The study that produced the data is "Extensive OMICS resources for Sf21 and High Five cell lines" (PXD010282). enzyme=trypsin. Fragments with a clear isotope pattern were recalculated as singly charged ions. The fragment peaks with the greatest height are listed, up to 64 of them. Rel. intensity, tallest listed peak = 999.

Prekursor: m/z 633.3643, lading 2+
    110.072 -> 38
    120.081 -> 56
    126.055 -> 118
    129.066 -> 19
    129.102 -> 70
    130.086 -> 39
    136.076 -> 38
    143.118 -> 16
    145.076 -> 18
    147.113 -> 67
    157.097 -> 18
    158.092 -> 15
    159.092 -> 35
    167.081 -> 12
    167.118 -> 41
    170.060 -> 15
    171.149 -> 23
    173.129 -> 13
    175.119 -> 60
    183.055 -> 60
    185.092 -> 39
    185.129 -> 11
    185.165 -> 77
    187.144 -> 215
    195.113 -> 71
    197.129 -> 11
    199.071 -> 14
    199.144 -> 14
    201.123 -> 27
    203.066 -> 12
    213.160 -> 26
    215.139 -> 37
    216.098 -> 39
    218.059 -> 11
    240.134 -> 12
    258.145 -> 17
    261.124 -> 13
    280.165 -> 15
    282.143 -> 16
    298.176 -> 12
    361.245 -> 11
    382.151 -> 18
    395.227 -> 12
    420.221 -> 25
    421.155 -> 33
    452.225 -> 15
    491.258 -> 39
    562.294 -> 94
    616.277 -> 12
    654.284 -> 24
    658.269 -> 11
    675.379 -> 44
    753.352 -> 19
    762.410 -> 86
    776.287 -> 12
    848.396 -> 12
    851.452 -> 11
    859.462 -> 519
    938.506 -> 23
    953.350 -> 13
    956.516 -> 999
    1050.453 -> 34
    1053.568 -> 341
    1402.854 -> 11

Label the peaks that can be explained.
175.119 y1, 420.221 y4, 491.258 y5, 562.294 y6, 675.379 y7, 762.410 y8, 859.462 y9, 956.516 y10, 1053.568 y11, 213.160 b2, 158.092 y1-17, 938.506 y10-18, 185.165 a2, 157.097 int PS-28, 167.081 int PS-18, 167.118 int PP-28, 173.129 int SI-28, 185.092 int PS, 185.129 int IA, 195.113 int PP, 197.129 int VP, 201.123 int SI, 280.165 int PSI-18, 282.143 int PPS, 298.176 int PSI, 395.227 int PPSI

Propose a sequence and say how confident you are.
LVPPPSIAAASSR
ID confidence: confident

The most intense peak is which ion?
The identity of the m/z 956.516 peak is y10: the last 10 residues (PPSIAAASSR), charge 1+.

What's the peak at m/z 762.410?
You are looking at y8 at m/z 762.410, which corresponds to the last 8 residues (SIAAASSR), charge 1+.